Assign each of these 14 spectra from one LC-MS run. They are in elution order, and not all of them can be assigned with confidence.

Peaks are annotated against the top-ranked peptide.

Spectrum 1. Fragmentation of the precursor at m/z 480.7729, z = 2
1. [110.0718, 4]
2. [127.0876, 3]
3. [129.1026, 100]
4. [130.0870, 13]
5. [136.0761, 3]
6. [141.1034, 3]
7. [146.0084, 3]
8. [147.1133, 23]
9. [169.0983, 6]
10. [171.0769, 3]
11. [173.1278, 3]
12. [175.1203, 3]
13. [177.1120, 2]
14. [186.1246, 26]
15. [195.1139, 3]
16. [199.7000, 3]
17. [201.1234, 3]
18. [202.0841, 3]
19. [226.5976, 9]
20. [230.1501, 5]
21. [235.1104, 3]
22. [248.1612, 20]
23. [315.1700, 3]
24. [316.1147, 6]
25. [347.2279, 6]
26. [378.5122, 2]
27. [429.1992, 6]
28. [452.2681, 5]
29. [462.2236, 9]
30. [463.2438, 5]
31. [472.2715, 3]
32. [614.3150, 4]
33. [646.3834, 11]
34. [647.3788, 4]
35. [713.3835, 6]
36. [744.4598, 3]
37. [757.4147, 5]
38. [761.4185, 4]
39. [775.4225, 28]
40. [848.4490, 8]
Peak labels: 147.1133 is y1, 248.1612 is y2, 347.2279 is y3, 646.3834 is y6, 775.4225 is y7, 452.2681 is y8++, 186.1246 is b2, 315.1700 is b3, 614.3150 is b6, 713.3835 is b7, 129.1026 is y1-H2O, 130.0870 is y1-NH3, 230.1501 is y2-H2O, 757.4147 is y7-H2O, 169.0983 is b2-NH3, 173.1278 is internal-VT-CO, 201.1234 is internal-VT, 316.1147 is internal-EDA, 429.1992 is internal-EDAL
Candidate: GKEDALVTK - 90%

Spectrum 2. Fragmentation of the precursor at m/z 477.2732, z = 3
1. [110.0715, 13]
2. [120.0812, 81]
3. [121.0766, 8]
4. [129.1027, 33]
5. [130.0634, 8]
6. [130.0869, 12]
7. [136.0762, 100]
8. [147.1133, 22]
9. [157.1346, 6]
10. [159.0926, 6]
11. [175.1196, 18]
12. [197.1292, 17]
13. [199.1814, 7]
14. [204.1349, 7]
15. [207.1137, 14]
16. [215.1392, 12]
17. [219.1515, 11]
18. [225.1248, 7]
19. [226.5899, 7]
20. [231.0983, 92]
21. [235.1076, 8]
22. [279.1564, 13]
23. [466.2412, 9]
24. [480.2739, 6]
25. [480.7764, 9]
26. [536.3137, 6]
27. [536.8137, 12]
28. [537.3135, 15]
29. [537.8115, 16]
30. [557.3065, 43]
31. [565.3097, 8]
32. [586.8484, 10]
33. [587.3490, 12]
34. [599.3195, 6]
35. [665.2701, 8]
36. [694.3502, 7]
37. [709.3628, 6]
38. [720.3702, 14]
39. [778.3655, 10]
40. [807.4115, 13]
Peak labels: none
Candidate: no peptide assigned

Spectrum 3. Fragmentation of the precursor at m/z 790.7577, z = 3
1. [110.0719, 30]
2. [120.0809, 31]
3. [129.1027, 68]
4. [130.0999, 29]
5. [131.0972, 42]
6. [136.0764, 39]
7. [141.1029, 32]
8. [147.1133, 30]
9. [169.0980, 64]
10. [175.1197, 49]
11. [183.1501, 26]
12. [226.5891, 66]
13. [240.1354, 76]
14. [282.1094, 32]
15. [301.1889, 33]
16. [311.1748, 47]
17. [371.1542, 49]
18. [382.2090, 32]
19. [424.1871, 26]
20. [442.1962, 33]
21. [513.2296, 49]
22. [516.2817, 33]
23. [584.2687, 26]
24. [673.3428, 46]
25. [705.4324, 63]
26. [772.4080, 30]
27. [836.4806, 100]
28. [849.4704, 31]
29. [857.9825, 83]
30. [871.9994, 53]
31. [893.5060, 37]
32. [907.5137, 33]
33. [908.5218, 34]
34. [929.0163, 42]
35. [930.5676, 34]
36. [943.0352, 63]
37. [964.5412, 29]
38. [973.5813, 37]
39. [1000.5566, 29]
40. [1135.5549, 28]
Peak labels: none
Candidate: unassigned

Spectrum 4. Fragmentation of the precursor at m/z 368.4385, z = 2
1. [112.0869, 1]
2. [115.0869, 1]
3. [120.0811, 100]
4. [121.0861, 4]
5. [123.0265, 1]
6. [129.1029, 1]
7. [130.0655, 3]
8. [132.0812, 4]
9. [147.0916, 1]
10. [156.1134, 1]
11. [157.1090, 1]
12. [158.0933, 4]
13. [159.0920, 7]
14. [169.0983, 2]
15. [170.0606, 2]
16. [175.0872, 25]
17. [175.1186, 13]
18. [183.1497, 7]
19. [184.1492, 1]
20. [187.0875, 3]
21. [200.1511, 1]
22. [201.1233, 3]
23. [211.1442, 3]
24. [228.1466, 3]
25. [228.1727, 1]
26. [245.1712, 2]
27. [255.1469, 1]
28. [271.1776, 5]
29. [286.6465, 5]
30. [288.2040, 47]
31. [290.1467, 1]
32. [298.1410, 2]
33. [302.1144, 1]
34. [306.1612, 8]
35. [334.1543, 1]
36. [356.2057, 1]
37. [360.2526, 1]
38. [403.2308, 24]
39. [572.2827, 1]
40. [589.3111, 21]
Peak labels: none
Candidate: unassigned

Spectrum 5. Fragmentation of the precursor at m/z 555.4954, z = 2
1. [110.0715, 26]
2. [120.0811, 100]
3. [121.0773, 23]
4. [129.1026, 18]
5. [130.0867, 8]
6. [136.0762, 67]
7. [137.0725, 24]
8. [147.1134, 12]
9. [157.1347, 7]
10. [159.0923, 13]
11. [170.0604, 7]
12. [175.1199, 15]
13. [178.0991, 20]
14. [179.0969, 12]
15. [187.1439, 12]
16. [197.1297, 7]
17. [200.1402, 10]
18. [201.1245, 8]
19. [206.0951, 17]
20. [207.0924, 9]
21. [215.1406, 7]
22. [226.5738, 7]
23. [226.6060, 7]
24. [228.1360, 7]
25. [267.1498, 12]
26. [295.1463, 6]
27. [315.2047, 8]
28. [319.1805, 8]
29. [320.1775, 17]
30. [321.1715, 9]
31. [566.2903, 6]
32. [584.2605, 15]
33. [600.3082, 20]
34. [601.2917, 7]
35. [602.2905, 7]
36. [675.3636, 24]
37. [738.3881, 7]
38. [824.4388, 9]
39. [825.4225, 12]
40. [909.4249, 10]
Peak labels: none
Candidate: unknown

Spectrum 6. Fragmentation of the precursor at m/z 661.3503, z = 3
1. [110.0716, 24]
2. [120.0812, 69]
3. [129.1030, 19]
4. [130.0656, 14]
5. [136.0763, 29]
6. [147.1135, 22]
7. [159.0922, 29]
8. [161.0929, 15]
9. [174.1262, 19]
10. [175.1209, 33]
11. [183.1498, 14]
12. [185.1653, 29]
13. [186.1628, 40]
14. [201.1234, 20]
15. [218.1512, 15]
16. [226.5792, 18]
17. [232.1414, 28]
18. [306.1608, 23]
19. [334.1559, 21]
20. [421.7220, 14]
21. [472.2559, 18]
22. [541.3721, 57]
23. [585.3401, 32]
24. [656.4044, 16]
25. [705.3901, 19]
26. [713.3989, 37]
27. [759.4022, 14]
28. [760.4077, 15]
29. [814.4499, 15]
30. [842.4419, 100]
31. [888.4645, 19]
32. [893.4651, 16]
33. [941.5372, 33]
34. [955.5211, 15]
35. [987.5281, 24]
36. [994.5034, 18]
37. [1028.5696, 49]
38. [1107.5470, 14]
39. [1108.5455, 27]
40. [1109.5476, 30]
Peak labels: none
Candidate: no reliable match

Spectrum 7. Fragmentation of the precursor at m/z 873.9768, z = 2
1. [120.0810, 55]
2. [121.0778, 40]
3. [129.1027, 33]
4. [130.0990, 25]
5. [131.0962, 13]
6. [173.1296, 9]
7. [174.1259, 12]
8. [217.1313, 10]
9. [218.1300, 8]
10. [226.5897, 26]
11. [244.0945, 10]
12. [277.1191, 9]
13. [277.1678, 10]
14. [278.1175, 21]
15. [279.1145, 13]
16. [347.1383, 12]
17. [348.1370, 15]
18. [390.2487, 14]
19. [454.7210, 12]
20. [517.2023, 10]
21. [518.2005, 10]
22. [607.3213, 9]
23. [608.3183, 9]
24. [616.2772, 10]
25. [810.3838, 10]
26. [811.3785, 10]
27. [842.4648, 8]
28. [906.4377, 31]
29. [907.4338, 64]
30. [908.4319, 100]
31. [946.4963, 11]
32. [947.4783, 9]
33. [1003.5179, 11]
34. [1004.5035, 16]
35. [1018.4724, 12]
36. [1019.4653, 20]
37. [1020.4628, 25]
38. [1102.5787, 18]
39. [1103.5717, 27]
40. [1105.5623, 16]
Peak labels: none
Candidate: no peptide assigned

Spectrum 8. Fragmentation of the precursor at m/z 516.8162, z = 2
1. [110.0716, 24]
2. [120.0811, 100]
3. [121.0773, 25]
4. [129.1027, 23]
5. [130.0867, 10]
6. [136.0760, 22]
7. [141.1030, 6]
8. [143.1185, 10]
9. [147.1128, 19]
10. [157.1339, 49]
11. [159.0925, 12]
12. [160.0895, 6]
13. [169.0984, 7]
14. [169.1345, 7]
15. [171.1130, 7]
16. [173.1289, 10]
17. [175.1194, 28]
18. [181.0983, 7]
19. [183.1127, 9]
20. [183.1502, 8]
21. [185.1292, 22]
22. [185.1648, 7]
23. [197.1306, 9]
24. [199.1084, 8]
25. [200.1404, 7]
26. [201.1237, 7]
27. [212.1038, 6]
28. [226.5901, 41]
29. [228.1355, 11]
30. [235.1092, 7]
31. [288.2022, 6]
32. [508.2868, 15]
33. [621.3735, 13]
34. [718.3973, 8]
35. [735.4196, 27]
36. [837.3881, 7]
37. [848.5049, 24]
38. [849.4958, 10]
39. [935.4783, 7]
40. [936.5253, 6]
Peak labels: 175.1194 is y1, 508.2868 is y4, 621.3735 is y5, 735.4196 is y6, 848.5049 is y7, 185.1292 is b2, 718.3973 is y6-NH3, 157.1339 is a2, 200.1404 is internal-LN-CO, 228.1355 is internal-LN, 235.1092 is internal-FS, 120.0811 is immonium F
Candidate: ALLNLFSVR - 45%; ALINLFSVR - 45%

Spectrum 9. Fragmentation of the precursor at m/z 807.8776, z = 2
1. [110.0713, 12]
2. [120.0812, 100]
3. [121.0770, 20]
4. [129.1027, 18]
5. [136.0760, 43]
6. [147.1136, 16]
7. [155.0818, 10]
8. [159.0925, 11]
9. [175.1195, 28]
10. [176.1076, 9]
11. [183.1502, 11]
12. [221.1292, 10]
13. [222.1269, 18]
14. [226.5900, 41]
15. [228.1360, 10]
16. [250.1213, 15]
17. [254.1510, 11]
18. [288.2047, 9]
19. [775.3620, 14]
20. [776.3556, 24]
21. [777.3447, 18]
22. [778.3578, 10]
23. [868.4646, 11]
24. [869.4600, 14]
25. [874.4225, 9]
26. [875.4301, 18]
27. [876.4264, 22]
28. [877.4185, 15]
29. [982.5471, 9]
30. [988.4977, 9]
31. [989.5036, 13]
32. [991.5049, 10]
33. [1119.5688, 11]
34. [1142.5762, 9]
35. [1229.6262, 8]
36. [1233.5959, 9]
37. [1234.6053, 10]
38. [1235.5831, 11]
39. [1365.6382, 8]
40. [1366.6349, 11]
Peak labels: none
Candidate: unidentified

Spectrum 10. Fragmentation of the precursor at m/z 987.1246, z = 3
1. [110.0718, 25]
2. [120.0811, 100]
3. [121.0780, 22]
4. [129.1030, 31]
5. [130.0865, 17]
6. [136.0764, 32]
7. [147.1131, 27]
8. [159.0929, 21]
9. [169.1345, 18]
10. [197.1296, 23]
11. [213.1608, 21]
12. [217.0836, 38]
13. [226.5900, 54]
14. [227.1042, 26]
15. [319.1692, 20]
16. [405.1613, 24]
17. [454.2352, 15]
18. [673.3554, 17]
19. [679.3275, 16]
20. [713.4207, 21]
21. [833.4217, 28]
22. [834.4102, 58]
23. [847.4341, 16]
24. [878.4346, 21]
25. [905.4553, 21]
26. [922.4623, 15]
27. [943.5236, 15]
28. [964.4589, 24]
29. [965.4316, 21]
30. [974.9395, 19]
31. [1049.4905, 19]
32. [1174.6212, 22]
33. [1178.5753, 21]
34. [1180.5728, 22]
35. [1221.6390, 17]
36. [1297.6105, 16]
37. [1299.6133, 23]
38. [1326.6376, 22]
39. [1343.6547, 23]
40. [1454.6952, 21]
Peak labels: none
Candidate: no peptide assigned

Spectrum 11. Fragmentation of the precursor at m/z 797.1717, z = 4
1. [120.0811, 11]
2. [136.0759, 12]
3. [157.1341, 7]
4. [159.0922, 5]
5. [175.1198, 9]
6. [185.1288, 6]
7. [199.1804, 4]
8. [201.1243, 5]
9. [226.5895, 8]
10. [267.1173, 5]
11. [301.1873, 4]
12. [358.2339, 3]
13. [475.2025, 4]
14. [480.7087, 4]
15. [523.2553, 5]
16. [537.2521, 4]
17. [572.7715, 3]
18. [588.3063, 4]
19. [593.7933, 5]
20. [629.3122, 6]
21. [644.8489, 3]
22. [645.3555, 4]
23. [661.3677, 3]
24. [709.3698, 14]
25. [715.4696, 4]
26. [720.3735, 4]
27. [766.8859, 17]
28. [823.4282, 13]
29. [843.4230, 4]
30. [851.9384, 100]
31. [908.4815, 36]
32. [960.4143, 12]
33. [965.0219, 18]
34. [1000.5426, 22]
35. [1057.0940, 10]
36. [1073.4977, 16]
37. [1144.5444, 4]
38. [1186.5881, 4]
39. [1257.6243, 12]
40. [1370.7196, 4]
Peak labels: 175.1198 is y1, 1257.6243 is y11, 629.3122 is y11++, 1370.7196 is y12, 201.1243 is b2, 851.9384 is b15++, 908.4815 is b16++, 965.0219 is b17++, 843.4230 is b15-NH3++, 157.1341 is internal-AL-CO, 185.1288 is internal-AL, 120.0811 is immonium F
Candidate: SIRETFKDFPPSSLPLIDALLSIEPEDR - 45%; SIRETFKDFPPSSLPLIADLLSIEPEDR - 5%

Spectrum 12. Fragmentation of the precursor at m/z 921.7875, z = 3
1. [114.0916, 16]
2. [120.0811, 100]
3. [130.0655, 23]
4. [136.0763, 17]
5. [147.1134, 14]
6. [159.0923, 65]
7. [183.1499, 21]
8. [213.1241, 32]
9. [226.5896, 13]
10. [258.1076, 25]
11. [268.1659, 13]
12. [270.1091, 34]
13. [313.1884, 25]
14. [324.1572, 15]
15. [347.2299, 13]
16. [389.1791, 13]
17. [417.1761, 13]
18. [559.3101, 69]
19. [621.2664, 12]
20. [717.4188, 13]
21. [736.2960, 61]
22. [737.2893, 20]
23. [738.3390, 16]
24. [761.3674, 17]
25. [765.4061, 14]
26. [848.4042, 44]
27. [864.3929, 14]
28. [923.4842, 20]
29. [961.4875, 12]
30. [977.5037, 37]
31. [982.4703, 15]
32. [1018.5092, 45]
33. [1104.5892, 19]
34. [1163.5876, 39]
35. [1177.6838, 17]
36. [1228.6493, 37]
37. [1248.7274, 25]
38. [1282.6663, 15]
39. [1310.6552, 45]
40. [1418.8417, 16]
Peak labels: none
Candidate: not identified

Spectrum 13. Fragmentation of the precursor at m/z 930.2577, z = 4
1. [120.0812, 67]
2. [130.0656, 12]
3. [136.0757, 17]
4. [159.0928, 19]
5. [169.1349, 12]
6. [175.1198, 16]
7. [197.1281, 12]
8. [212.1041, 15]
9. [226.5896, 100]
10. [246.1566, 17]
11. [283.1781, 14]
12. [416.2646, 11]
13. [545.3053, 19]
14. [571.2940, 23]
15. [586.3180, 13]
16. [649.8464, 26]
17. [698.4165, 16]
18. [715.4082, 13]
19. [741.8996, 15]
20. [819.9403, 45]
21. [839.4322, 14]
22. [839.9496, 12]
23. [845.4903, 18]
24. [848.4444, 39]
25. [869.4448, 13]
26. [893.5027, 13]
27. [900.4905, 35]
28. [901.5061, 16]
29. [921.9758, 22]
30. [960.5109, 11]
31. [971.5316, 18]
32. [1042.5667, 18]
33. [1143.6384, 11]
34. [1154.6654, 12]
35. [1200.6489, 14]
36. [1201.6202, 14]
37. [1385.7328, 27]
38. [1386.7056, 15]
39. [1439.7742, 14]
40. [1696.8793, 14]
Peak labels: none
Candidate: not identified

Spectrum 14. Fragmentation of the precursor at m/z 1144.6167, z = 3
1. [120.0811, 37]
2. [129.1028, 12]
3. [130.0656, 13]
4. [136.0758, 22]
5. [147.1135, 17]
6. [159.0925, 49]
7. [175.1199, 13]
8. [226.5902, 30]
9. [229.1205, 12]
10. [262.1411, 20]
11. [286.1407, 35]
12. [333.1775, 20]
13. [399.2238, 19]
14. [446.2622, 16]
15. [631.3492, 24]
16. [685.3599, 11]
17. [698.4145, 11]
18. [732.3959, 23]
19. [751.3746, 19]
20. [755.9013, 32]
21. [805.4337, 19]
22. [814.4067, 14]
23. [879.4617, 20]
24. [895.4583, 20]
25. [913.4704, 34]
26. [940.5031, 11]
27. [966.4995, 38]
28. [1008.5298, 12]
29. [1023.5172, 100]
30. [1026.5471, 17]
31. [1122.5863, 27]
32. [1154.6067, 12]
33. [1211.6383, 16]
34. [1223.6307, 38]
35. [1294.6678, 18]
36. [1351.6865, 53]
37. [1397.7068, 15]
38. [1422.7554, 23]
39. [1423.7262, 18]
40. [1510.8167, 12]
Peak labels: 147.1135 is y1, 262.1411 is y2, 333.1775 is y3, 446.2622 is y4, 631.3492 is y7, 732.3959 is y8, 879.4617 is y9, 966.4995 is y10, 1023.5172 is y11, 1122.5863 is y12, 1223.6307 is y13, 1294.6678 is y14, 1351.6865 is y15, 229.1205 is b2, 286.1407 is b3, 399.2238 is b4, 814.4067 is b8, 913.4704 is b9, 1026.5471 is b10, 1154.6067 is b11, 1211.6383 is b12, 1397.7068 is b13, 1510.8167 is b14, 129.1028 is y1-H2O, 895.4583 is b9-H2O, 1008.5298 is b10-H2O, 120.0811 is immonium F, 159.0925 is immonium W
Candidate: DLGIAENTVLQGWIVSSLLAGATVGSFTGGALADK - 99%

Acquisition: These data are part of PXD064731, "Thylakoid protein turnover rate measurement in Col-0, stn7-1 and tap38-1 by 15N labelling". The material is from Arabidopsis thaliana. The study asks how state transitions affect thylakoid protein turnover in Arabidopsis. In vivo 15N labelling was used to measure turnover rates in wild type Col-0 and in stn7-1 and tap38-1 knockout mutants, which are locked in State I and State II respectively. Only two wild-type runs, at labelling time points T0 and T1, are present here. Thylakoid proteins reduced (TCEP), alkylated (iodoacetamide), trypsin in-solution digest, C18 desalting; nano-LC (Ultimate 3000, PepMap C18) on Orbitrap Exploris 240 with a long acetonitrile gradient; 15N metabolic labelling for turnover. The sample: strain: Col-0; genotype: wild type; treatment: 15N metabolic labelling. Digestion protease: trypsin. Tandem mass spectra were obtained on Orbitrap Exploris 240 by means of HCD fragmentation.